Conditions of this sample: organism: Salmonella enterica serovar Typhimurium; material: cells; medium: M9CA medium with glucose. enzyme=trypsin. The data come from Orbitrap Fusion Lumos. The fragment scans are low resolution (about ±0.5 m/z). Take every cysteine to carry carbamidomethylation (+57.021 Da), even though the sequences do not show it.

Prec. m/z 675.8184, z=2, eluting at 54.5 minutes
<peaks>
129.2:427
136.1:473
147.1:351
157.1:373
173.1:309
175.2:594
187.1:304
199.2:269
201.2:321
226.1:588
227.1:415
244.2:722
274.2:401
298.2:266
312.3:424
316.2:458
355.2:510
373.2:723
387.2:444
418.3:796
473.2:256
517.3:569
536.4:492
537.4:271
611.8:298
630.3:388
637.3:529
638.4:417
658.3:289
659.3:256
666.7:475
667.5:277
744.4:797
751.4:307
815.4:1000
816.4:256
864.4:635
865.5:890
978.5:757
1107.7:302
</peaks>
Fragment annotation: 175.2: y1; 418.3: y4; 517.3: y5; 630.3: y6; 744.4: y7; 815.4: y8; 978.5: y9; 1107.7: y10; 244.2: b2; 373.2: b3; 157.1: y1-H2O; 226.1: b2-H2O; 355.2: b3-H2O; 666.7: precursor-H2O++; 136.1: immonium Y
Ranked matches:
1. [Acetyl]-SNEYANLVGGER	highly likely, 85%
PTMs: acetylation on the N-terminus | Chemical formula: C56H87N17O22 | Theoretical neutral mass: 1349.6212 Da | Precursor mass error: +0.8 ppm | Intensity explained: 49% | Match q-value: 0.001 | Neutral mass: 1349.622 Da | Order taken from the database: S1-N2, G9-E11